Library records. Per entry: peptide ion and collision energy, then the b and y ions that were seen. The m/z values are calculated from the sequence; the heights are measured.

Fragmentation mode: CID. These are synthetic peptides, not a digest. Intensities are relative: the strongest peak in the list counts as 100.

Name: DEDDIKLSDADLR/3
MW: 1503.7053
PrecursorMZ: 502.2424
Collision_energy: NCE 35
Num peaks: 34
175.1190 1 y1
202.1186 1 y3^2
237.6372 1 y4^2
245.0768 14 b2
288.2030 13 y2
295.1506 1 y5^2
338.6667 2 y6^2
358.6585 1 b6^2
360.1038 3 b3
395.2087 2 y7^2
403.2299 4 y3
415.2005 1 b7^2
458.7166 2 b8^2
459.2562 9 y8^2
474.2671 6 y4
475.1307 5 b4
515.7982 7 y9^2
516.2300 8 b9^2
551.7486 1 b10^2
573.3117 12 y10^2
588.2148 4 b5
589.2940 7 y5
609.2620 5 b11^2
630.8251 100 y11^2
676.3260 4 y6
695.3464 1 y12^2
716.3098 2 b6
789.4101 2 y7
829.3938 2 b7
916.4258 1 b8
917.5051 1 y8
1031.4528 1 b9
1102.4899 1 b10
1217.5168 1 b11

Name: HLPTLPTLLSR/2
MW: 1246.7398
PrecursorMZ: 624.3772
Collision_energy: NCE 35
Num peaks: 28
175.1190 1 y1
251.1503 33 b2
262.1510 1 y2
281.6710 1 b5^2
295.1870 1 y5^2
330.1974 1 b6^2
343.7134 1 y6^2
348.2030 1 b3
375.2350 1 y3
400.2554 1 y7^2
449.2507 1 b4
488.3191 1 y4
493.8053 1 b9^2
499.3057 3 y9^2
537.3213 1 b10^2
555.8477 4 y10^2
562.3348 2 b5
589.3668 1 y5
659.3875 1 b6
686.4196 4 y6
760.4352 1 b7
799.5036 1 y7
873.5193 1 b8
900.5513 1 y8
986.6033 1 b9
997.6041 100 y9
1073.6354 1 b10
1110.6881 1 y10

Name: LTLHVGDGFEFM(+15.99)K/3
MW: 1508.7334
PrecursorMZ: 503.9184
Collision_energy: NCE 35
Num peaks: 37
147.1128 1 y1
215.1390 13 b2
221.1120 1 y3^2
233.1446 1 b4^2
282.6788 1 b5^2
285.6332 2 y4^2
294.1482 2 y2
311.1896 1 b6^2
359.1674 10 y5^2
368.7030 4 b7^2
387.6782 6 y6^2
397.2138 3 b8^2
441.2166 26 y3
445.1917 2 y7^2
465.2820 5 b4
470.7480 18 b9^2
473.7024 2 y8^2
523.2366 6 y9^2
535.2693 11 b10^2
564.3504 3 b5
570.2592 49 y4
591.7661 3 y10^2
608.8035 2 b11^2
621.3719 2 b6
648.3081 100 y11^2
682.3212 5 b12^2
698.8319 31 y12^2
717.3276 5 y5
736.3988 6 b7
774.3491 6 y6
793.4203 11 b8
889.3760 2 y7
940.4887 4 b9
946.3975 3 y8
1045.4659 2 y9
1069.5312 1 b10
1216.5997 1 b11